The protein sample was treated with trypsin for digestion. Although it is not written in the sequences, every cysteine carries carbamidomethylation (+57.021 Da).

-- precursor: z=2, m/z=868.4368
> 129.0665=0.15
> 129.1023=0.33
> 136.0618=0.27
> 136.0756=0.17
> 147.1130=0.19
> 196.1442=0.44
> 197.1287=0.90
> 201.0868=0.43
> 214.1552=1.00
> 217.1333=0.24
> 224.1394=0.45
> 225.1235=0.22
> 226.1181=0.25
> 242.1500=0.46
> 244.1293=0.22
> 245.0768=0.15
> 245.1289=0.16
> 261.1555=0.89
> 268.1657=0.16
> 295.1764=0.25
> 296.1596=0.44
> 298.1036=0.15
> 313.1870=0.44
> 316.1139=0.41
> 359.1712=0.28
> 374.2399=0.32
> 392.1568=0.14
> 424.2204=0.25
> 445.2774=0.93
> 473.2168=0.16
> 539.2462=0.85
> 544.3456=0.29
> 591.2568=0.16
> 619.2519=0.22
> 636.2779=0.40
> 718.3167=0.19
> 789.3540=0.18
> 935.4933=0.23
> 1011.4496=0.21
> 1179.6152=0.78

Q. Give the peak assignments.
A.
* 147.1130 = y1
* 261.1555 = y2
* 374.2399 = y3
* 445.2774 = y4
* 544.3456 = y5
* 935.4933 = y8
* 1179.6152 = y10
* 242.1500 = b2
* 313.1870 = b3
* 129.1023 = y1-H2O
* 244.1293 = y2-NH3
* 224.1394 = b2-H2O
* 225.1235 = b2-NH3
* 295.1764 = b3-H2O
* 296.1596 = b3-NH3
* 424.2204 = b4-H2O
* 539.2462 = b5-H2O
* 1011.4496 = b9-H2O
* 214.1552 = a2
* 201.0868 = int AE
* 217.1333 = int PF-CO
* 245.0768 = int ED
* 245.1289 = int PF
* 298.1036 = int AED-H2O
* 316.1139 = int AED
* 359.1712 = int PFN
* 392.1568 = int NNY
* 473.2168 = int PFNN
* 636.2779 = int PFNNY
* 136.0756 = imm(Y)

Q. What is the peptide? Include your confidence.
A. QLAEDPFNNYVALNK, firm, 99%

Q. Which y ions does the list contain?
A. y1, y2, y3, y4, y5, y8 and y10.